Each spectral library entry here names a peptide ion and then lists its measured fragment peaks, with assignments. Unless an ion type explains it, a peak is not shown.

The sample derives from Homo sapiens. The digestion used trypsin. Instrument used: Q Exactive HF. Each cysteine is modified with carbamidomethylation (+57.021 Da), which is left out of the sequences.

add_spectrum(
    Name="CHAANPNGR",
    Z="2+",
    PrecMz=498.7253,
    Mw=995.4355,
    mz=[699.353, 298.097, 628.316, 110.072, 443.236, 369.134, 418.710, 557.279, 270.102, 426.211, 490.213, 209.103, 175.119, 133.044, 540.250, 212.102, 329.155, 489.720, 554.212, 232.140, 682.328, 280.086, 158.092, 351.122, 181.109, 440.172, 537.188],
    intensity=[1000, 739, 514, 341, 327, 247, 215, 182, 161, 135, 107, 86, 66, 65, 62, 55, 51, 51, 46, 46, 42, 41, 39, 38, 36, 35, 23],
    annotation=["y7", "b2", "y6", "imm. H", "y4", "b3", "y8++", "y5", "a2", "y4-NH3", "p-NH3++", "HA internal", "y1", "a1", "y5-NH3", "NP internal", "y3-NH3", "p-H2O++", "b5", "y2", "y7-NH3", "b2-H2O", "y1-NH3", "b3-H2O", "HA-CO internal", "b4", "b5-NH3"]
)
Confidence in the match: near certain

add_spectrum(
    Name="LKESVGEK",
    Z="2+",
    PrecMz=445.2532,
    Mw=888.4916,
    mz=[129.102, 648.320, 388.711, 630.309, 519.279, 776.415, 147.113, 333.177, 380.198, 130.087, 242.186, 258.145, 286.141, 432.245, 276.157, 371.228, 217.082, 187.072, 225.159, 373.169],
    intensity=[1000, 432, 141, 136, 114, 110, 107, 99, 92, 89, 41, 40, 35, 35, 30, 29, 27, 16, 11, 10],
    annotation=["y1-H2O", "y6", "y7++", "y6-H2O", "y5", "y7", "y1", "y3", "y7-NH3++", "y1-NH3", "b2", "y2-H2O", "VGE internal", "y4", "y2", "b3", "ES internal", "GE internal", "b2-NH3", "ESVG internal"]
)
Confidence in the match: near certain